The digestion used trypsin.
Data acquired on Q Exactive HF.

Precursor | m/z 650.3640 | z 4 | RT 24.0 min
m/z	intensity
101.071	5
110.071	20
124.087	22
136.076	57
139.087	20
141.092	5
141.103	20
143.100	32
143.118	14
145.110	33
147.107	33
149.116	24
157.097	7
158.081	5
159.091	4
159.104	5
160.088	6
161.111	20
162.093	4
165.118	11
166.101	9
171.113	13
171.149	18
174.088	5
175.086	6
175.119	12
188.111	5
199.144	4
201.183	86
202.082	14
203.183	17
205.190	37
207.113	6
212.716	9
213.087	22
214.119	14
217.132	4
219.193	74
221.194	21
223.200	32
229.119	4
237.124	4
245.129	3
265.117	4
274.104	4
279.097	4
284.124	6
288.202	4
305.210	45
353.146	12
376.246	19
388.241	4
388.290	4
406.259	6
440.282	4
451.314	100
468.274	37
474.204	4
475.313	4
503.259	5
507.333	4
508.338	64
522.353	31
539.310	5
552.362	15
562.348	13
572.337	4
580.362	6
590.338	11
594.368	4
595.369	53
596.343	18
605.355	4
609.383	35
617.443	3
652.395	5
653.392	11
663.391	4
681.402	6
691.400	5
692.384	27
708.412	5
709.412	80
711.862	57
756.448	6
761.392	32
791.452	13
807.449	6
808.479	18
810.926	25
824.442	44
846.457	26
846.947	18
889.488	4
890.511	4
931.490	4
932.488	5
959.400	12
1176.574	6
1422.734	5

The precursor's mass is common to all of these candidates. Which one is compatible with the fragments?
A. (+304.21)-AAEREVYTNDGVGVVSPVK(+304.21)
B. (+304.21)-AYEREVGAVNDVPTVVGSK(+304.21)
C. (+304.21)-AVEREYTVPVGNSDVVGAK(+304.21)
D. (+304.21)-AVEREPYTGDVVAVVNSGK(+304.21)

Pick D, (+304.21)-AVEREPYTGDVVAVVNSGK(+304.21).

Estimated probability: 99%
Assignments: immonium Y (136.08), internal TGD (274.10), cleaved tag (305.21), b1+ (376.25), y1+ (451.31), b2+ (475.31), y2+ (508.34), y9-NH3++ (580.36), y3+ (595.37), y4-H2O+ (691.40), y4-NH3+ (692.38), y4+ (709.41), b10++ (711.86), b11++ (761.39), y5-NH3+ (791.45), y5+ (808.48), b12++ (810.93), b13++ (846.46), y14-NH3++ (846.95), b5+ (889.49), y6-NH3+ (890.51), b10+ (1422.73)